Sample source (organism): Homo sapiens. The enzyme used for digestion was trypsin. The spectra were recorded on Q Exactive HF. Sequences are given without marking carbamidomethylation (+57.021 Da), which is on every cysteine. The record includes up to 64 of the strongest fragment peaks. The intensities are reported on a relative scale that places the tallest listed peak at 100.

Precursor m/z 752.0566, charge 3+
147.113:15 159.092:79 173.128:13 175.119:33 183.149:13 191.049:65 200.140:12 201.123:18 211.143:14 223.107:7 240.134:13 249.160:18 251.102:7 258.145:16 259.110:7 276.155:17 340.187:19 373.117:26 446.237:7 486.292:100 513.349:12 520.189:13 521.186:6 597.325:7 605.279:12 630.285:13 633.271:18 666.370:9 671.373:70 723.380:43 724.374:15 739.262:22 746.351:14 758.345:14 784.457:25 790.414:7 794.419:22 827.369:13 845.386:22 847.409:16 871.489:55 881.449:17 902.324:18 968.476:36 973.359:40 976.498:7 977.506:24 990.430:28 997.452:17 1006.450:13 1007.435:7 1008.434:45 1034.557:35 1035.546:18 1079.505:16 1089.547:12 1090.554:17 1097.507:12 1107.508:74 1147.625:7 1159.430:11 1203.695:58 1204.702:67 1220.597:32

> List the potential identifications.
YTDHLQSYVIYSLGQPLEK (very strong, 99%)

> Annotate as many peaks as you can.
147.11: y1, 258.15: y2-H2O, 259.11: b4(2+), 276.16: y2, 340.19: internal PLE, 486.29: y4, 597.33: y5-NH3, 630.29: b5, 671.37: y6, 758.35: b6, 784.46: y7, 827.37: b7-H2O, 845.39: b7, 871.49: y8, 990.43: b8-H2O, 1008.43: b8, 1034.56: y9, 1107.51: b9, 1147.63: y10, 1220.60: b10

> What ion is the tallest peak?
The peak at m/z 486.292 is assigned to y4, which represents the last 4 residues (PLEK), charge 1+.

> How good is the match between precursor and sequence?
m/z (calc) = 752.0512; error = +7.2 ppm.

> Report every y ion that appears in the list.
y1, y2, y4, y6, y7, y8, y9 and y10.